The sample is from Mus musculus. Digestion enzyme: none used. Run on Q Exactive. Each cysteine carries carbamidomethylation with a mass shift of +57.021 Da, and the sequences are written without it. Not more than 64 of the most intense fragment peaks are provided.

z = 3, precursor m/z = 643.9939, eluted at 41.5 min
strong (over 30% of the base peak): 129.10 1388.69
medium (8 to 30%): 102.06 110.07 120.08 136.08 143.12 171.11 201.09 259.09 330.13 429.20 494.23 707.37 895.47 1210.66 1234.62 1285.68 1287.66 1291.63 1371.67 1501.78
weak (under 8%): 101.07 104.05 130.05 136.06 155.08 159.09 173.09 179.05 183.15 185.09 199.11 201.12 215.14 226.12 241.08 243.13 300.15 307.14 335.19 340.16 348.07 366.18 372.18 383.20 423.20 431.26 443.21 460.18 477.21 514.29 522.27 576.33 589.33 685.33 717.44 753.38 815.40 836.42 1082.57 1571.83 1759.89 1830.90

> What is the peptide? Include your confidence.
VAEEIPGPNQPLYSKKC
P(correct): 99%

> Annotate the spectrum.
101.07	immonium Q
102.06	immonium E
136.08	immonium Y
143.12	a2
155.08	int. PG
171.11	b2
173.09	int. AE-CO
179.05	y1
201.09	int. AE
215.14	int. EI-CO
226.12	int. QP
241.08	int. EE-H2O
243.13	int. EI
259.09	int. EE
300.15	b3
307.14	y2
330.13	int. AEE
340.16	int. PNQ
366.18	int. PGPN
372.18	int. EEI
429.20	b4
443.21	int. AEEI
494.23	int. PGPNQ
522.27	y4
589.33	int. PLYSK
685.33	y5
895.47	y7
1234.62	y10
1371.67	y12-NH3
1388.69	y12
1501.78	y13
1830.90	y16

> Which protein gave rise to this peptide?
Gastrokine-1 (Gkn1, Q9CR36), residues 147 to 163.

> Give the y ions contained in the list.
y1, y2, y4, y5, y7, y10, y12, y13 and y16.

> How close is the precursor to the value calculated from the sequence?
Calc. m/z 643.9961, error -3.5 ppm.